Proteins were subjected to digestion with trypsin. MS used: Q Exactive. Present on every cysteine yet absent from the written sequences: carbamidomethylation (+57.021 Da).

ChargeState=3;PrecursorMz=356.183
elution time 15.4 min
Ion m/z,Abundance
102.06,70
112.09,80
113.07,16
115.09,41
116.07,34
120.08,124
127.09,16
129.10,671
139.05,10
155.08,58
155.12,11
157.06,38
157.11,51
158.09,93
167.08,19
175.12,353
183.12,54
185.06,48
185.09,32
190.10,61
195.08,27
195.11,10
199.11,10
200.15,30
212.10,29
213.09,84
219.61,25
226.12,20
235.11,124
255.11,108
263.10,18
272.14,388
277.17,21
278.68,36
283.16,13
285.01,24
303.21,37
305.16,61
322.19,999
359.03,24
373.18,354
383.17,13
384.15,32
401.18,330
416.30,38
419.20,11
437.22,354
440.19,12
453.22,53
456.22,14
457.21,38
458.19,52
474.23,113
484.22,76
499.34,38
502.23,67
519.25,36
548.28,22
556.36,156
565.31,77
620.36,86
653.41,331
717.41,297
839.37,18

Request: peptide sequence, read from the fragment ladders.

The 3+ precursor at m/z 356.183 corresponds to a neutral mass of 1065.527 Da.

y ladder from the C-terminus, baseline water + proton = 19.018:
y1 175.12: +156.10 = R
y2 322.19: +147.07 = F
y3 437.22: +115.03 = D
y4 565.31: +128.09 = K
From the last y ion up to MH+: 501.22 = a gap that this step does not resolve

b ions, from the N-terminus, starting at a proton (1.007):
b2 272.14: +271.13 = tentatively D + R, order unknown
b3 401.18: +129.04 = E
b4 502.23: +101.05 = T

Result: [271.13]ETKDFR, incomplete where a mass is shown.

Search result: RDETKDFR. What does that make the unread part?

The gap of 271.13 is RD, calculated 271.128.
Calculated mass 1065.520 Da; observed 1065.527 Da.

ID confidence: firm
Peak labels:
102.06  imm E
112.09  imm R-NH3
120.08  imm F
157.11  y1-H2O
158.09  y1-NH3
175.12  y1
235.11  internal DF-CO
255.11  b2-NH3
263.10  internal DF
272.14  b2
283.16  y4²⁺
305.16  y2-NH3
322.19  y2
383.17  b3-H2O
384.15  b3-NH3
401.18  b3
437.22  y3
474.23  a4
484.22  b4-H2O
502.23  b4
548.28  y4-NH3
565.31  y4